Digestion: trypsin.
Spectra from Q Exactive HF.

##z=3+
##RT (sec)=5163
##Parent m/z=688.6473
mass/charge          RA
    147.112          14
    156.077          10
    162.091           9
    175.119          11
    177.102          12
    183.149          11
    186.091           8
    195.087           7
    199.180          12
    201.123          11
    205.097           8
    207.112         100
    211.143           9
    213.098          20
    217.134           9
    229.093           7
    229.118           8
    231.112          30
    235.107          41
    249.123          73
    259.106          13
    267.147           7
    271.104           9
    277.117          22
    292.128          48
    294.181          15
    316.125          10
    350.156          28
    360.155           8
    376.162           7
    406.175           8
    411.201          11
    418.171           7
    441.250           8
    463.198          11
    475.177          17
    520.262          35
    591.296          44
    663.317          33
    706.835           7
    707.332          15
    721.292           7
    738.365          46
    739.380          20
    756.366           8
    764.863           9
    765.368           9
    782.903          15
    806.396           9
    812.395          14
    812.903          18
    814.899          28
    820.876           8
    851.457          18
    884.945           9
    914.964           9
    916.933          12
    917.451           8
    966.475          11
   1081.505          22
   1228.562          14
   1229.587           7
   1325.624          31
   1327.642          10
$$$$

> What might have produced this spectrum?
EFFGGNSPFDDLFAGLHGH (firm)

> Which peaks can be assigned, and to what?
249.12 is a2, 738.37 is y7, 591.30 is y6, 520.26 is y5, 663.32 is y12^2, 1325.62 is y12, 350.16 is y3, 1081.51 is y10, 277.12 is b2, 213.10 is y2, 851.46 is y8, 1228.56 is y11, 259.11 is b2-H2O, 177.10 is internal FG-CO, 966.48 is y9, 201.12 is internal DL-CO, 463.20 is b4-H2O, 316.13 is internal GGNS, 156.08 is y1, 406.18 is b3-H2O, 360.16 is internal PFD, 205.10 is internal FG, 820.88 is y16^2, 229.12 is internal DL, 229.09 is internal GGN, 706.84 is y13^2, 195.09 is y2-H2O, 721.29 is b7-H2O, 376.16 is internal FGGN

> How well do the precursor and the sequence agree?
The expected m/z is 688.6464, making the error +1.3 ppm.

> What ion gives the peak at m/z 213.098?
Ion y2 is the peak at m/z 213.098: the last 2 residues (GH), charge 1+.